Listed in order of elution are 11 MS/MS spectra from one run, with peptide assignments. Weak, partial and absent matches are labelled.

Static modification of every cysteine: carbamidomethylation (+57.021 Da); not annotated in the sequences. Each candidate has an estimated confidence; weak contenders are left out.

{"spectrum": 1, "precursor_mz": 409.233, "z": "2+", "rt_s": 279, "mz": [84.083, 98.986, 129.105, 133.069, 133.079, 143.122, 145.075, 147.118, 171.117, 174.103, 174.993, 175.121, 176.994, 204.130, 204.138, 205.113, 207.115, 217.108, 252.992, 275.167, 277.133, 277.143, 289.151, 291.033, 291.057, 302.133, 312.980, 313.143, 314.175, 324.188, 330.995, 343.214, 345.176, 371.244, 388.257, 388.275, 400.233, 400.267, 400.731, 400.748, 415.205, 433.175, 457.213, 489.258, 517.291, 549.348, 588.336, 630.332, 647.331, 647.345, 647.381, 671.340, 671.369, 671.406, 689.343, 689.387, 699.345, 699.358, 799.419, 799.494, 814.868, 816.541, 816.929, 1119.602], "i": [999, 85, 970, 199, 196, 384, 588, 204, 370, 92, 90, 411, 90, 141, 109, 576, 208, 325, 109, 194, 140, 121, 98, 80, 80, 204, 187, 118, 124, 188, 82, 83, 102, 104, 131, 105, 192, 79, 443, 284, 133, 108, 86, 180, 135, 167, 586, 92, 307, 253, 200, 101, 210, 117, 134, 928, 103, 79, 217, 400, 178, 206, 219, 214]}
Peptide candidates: not identified

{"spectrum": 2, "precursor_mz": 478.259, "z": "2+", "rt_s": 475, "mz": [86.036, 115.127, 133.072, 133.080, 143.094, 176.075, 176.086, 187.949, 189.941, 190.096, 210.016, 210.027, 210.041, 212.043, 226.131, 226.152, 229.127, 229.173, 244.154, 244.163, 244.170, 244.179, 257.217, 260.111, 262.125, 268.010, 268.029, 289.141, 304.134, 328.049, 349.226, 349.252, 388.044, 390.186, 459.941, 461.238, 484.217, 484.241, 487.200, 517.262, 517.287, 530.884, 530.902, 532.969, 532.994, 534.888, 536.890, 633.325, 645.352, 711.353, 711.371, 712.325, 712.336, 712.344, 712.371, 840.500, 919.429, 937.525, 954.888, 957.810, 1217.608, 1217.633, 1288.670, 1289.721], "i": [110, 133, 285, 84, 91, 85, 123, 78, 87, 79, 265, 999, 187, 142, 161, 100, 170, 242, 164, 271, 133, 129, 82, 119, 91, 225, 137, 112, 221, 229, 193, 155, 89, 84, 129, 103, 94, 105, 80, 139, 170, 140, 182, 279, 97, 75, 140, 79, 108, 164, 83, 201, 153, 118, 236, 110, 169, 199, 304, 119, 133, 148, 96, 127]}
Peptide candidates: none found

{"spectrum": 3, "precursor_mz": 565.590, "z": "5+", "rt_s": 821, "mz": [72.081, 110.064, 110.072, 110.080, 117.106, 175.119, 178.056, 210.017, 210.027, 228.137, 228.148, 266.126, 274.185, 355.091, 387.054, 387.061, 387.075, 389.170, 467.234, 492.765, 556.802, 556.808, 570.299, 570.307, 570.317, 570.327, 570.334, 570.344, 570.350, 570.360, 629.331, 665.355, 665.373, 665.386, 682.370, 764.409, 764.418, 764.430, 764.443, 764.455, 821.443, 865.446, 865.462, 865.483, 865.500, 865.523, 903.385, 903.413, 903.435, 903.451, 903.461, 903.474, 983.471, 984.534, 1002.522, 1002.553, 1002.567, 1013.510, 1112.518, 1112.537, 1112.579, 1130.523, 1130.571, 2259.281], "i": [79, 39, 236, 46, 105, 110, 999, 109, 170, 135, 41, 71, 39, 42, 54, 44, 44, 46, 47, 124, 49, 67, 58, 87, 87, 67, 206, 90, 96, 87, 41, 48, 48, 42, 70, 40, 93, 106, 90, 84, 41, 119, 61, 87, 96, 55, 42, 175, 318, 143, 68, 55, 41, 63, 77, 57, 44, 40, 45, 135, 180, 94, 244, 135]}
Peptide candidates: no reliable match

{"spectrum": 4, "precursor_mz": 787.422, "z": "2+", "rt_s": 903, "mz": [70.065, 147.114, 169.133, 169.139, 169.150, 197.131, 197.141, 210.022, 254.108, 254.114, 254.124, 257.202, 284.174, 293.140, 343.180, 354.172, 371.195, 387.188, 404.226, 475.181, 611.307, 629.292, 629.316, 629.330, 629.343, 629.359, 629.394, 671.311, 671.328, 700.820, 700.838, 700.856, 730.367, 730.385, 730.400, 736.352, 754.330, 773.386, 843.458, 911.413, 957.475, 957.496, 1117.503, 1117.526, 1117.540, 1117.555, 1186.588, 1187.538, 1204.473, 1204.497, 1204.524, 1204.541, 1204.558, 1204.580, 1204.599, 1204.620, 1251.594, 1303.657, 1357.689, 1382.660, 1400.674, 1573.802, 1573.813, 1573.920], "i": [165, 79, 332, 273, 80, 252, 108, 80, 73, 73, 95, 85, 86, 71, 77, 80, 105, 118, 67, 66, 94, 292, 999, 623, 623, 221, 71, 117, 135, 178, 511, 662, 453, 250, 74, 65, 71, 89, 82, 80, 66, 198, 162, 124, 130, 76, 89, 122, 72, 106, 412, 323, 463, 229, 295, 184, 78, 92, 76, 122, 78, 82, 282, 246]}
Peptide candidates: no reliable match
A peptide near this m/z would explain some peaks: SSPVSCNLTPQQEK [z=2] - y1 147.114 | b4 371.195 | y5 629.330 | y7 843.458 | y8 957.496 | y9 1117.526 | y10 1204.558

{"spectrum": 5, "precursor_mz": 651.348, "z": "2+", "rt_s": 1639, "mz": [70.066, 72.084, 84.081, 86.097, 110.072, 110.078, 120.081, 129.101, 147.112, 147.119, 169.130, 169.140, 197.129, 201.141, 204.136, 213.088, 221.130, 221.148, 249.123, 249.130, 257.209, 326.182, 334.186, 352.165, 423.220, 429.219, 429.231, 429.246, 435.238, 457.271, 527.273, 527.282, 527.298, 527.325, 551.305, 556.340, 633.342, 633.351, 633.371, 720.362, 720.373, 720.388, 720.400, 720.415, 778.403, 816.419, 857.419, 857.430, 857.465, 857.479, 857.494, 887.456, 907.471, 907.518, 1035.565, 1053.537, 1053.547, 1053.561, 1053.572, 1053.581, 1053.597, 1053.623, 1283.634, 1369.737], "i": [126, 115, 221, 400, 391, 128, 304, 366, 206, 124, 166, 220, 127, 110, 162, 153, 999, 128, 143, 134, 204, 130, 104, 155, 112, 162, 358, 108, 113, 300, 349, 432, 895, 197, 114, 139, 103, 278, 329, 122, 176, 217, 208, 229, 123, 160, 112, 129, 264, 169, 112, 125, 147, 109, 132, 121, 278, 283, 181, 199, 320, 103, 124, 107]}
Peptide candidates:
#1 ETLAAMEVPGVGK (tentative, 60%)
#2 TFPVHSPIFEK (doubtful, 20%)
#3 something else (doubtful, 20%)
The evidence is split between these peptides.
Peak assignments (top candidate): y1 +K 147.112 | y2 +G 204.136 | y5 +PGV 457.271 | y6 +V 556.340 | y8 +ME 816.419 | y9 +A 887.456 | y1-H2O 129.101 | y7-H2O²⁺ 334.186 | y11-H2O 1053.572 | y11-H2O²⁺ 527.282 | b2-H2O 213.088 | imm(P) 70.066 | imm(K-NH3) 84.081 | imm(L/I) 86.097

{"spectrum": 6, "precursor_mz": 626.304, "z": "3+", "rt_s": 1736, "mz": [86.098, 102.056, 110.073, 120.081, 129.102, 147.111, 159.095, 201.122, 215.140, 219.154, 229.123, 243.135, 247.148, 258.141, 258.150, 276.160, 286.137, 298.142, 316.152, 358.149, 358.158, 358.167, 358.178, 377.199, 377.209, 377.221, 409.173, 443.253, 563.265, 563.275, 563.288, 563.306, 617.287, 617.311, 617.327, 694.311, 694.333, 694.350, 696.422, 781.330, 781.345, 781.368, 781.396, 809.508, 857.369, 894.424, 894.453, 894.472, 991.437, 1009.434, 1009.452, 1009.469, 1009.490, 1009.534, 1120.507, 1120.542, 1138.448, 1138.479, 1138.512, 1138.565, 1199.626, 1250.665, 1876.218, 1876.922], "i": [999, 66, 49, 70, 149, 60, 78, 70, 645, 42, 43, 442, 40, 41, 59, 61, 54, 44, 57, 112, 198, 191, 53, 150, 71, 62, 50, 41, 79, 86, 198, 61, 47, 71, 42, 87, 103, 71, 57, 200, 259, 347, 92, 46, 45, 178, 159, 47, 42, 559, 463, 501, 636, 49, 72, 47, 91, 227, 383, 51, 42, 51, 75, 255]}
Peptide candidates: none found

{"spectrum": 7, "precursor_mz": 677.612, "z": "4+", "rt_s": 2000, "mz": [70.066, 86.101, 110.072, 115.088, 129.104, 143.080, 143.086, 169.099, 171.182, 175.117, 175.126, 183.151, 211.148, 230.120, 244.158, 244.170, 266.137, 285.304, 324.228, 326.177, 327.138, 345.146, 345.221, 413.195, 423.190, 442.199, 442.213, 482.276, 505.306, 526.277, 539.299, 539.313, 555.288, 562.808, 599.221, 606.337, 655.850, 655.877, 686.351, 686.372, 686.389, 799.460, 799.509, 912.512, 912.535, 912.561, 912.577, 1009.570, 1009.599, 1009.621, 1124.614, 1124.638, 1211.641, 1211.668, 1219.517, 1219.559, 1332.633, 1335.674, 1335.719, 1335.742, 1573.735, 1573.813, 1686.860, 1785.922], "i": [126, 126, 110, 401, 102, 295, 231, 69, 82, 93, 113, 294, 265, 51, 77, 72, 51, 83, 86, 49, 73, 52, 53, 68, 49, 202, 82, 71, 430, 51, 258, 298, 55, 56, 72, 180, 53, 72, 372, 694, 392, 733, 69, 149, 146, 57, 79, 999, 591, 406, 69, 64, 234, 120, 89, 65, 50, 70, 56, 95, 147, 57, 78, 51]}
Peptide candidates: none found

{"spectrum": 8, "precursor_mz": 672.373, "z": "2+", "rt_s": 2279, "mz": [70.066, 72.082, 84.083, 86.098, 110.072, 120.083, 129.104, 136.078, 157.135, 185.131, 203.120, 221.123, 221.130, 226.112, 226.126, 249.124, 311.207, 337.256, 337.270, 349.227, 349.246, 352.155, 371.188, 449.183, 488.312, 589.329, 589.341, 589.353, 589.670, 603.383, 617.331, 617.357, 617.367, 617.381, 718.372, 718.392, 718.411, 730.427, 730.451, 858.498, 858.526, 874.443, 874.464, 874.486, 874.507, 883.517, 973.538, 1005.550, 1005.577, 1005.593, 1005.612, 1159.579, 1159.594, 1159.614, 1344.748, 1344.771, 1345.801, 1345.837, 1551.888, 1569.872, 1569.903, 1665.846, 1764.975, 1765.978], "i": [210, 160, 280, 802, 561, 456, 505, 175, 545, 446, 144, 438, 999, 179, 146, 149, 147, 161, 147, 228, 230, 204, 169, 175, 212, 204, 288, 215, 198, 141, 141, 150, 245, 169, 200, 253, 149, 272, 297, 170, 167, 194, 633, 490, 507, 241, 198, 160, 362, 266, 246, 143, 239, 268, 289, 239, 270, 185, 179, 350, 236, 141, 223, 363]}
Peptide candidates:
#1 AIADVGVDALLMR (tentative, 55%)
#2 something else (tentative, 45%)
Peak assignments: y6 718.392 | y8 +GV 874.486 | y9 +V 973.538 | y11 +AD 1159.614 | b2 +AI 185.131 | b4 +AD 371.188 | a2 157.135 | imm(V) 72.082 | imm(L/I) 86.098

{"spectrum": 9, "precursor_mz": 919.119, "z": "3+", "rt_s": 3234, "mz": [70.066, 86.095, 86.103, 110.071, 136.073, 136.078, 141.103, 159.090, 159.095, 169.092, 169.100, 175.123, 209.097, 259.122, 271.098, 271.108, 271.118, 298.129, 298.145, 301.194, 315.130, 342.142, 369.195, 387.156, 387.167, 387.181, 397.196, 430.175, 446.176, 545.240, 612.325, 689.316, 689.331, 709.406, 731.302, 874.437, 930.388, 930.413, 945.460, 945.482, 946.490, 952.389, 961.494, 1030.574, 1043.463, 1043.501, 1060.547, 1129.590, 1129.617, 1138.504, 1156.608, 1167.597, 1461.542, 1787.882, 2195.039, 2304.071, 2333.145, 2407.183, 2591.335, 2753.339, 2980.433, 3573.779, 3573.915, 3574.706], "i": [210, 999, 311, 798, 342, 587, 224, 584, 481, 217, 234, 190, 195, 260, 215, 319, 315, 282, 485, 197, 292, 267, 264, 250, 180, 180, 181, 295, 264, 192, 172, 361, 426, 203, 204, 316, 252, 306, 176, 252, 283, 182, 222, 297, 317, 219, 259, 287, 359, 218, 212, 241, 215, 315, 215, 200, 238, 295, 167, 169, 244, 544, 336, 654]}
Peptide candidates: none found

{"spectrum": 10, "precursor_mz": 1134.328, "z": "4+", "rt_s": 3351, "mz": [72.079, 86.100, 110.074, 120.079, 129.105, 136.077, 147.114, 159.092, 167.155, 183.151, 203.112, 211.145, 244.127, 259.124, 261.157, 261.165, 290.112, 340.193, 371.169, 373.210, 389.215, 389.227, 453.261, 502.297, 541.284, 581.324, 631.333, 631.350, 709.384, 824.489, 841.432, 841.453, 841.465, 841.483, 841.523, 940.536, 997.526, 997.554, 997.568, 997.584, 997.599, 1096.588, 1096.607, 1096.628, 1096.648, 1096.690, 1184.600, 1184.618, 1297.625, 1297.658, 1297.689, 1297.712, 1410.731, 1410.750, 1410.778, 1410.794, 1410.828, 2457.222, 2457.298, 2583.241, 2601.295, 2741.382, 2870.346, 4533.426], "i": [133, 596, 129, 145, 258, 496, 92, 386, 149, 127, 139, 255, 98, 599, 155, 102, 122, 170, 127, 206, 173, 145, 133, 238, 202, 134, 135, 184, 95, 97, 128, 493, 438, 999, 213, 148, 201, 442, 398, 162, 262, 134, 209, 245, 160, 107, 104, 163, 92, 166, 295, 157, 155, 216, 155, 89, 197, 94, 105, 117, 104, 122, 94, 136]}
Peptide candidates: no confident match

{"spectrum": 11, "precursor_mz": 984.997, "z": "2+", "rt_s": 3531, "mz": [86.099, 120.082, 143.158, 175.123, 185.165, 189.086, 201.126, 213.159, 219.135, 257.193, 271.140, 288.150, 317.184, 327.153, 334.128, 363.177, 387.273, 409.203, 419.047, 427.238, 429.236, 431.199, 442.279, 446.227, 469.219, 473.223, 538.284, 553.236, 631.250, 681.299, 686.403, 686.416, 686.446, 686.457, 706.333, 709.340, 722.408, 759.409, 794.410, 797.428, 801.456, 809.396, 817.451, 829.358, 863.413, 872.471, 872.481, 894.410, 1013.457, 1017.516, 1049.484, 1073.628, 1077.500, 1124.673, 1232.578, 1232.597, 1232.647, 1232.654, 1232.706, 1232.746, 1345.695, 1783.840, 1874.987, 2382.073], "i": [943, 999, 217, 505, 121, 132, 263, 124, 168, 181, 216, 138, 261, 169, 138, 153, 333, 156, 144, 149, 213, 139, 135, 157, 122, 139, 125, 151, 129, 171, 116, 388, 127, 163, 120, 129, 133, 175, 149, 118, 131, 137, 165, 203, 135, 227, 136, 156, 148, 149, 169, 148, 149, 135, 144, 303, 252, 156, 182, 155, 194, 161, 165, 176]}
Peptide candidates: unassigned

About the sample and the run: Taxon: Streptomyces globisporus. Streptomyces isolates from the rhizosphere of wild medicinal plants are screened for novel bioactive compounds, with shotgun proteomics used to support discovery and characterization. Isolates were grown in ISP-4 broth for three days and their intracellular proteins were profiled. The protease used was trypsin. Instrument of acquisition: TripleTOF 5600.